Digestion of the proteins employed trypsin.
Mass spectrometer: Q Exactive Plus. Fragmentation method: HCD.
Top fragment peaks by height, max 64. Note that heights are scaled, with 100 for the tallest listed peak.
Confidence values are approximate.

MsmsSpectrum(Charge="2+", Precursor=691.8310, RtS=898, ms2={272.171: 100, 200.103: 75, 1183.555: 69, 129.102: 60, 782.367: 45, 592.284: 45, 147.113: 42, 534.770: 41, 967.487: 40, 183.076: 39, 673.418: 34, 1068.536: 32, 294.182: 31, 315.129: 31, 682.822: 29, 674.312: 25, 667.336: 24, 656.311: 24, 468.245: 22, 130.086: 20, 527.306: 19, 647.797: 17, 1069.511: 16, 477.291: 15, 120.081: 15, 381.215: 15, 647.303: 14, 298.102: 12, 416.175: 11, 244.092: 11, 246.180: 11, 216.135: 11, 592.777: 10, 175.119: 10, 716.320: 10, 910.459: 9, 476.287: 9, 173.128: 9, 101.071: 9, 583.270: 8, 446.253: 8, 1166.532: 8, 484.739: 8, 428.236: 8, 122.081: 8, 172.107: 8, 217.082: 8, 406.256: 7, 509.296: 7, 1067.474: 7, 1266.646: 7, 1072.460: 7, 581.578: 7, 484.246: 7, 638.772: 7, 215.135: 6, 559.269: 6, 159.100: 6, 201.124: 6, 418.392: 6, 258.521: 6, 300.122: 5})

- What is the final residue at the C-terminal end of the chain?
  Lysine (K)

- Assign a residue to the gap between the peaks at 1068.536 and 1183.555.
  The observed gap, 115.019, agrees with the residue mass of aspartate (D), 115.027.

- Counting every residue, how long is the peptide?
  It has 13 residues.

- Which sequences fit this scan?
  AQDTGKDAQSSFK
Conf.: 99%

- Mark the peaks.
  101.071 → immonium Q
120.081 → immonium F
129.102 → y1-H2O
130.086 → y1-NH3
147.113 → y1
172.107 → a2
183.076 → b2-NH3
200.103 → b2
217.082 → int(DT)
244.092 → int(QD)
294.182 → y2
298.102 → b3-NH3
315.129 → b3
381.215 → y3
416.175 → b4
468.245 → y4
484.246 → y9++
534.770 → y10++
592.284 → y11++
647.303 → y12-H2O++
647.797 → y12-NH3++
656.311 → y12++
667.336 → y6
682.822 → prec-H2O++
716.320 → b7
782.367 → y7
910.459 → y8
967.487 → y9
1068.536 → y10
1072.460 → b11-NH3
1166.532 → y11-NH3
1183.555 → y11

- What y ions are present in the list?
  y1, y2, y3, y4, y6, y7, y8, y9, y10, y11 and y12.